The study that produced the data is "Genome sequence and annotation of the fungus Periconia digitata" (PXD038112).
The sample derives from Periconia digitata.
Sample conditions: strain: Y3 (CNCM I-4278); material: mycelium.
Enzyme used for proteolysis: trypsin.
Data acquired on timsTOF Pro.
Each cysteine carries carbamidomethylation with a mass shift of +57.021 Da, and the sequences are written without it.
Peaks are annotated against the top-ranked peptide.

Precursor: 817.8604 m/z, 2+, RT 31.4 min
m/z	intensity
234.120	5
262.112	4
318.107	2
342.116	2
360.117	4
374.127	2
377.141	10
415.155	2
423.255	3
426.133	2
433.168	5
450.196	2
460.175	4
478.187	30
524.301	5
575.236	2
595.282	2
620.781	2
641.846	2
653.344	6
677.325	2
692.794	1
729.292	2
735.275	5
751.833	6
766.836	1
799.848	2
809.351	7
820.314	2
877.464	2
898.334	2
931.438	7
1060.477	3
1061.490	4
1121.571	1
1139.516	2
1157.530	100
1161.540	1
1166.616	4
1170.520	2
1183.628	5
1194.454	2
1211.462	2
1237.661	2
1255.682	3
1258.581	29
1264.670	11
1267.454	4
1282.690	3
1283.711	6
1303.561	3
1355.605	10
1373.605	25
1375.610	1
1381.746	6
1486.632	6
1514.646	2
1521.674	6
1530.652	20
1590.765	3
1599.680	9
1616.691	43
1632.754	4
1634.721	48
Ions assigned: y3 +YLK (423.255) | y4 +T (524.301) | y5 +E (653.344) | y7 +DY (931.438) | y8 +E (1060.477) | y9 +P (1157.530) | y10 +T (1258.581) | y11 +D (1373.605) | b2 +NF (262.112) | b3 +D (377.141) | b4 +T (478.187) | b5 +P (575.236) | y9-H2O (1139.516) | y10-H2O²⁺ (620.781) | y11-H2O (1355.605) | y12-H2O²⁺ (751.833) | b3-NH3 (360.117) | b4-H2O (460.175) | b10-H2O (1194.454) | a2 (234.120) | a4 (450.196) | prec-NH3²⁺ (809.351) | int PEDYET (735.275)
Possible peptides:
- NFDTPEDYETYLK | near certain
Elemental formula: C74H103N15O27
Calculated monoisotopic mass: 1633.7148 Da
Error: -5.2 ppm
Backbone bonds with an ion: 8 of 12
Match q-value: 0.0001
From protein: Plasma membrane ATPase (PDIGIT_LOCUS4221, A0A9W4U9B9)
Position in protein: 227-239
Organism: Periconia digitata
Observed mass: 1633.706 Da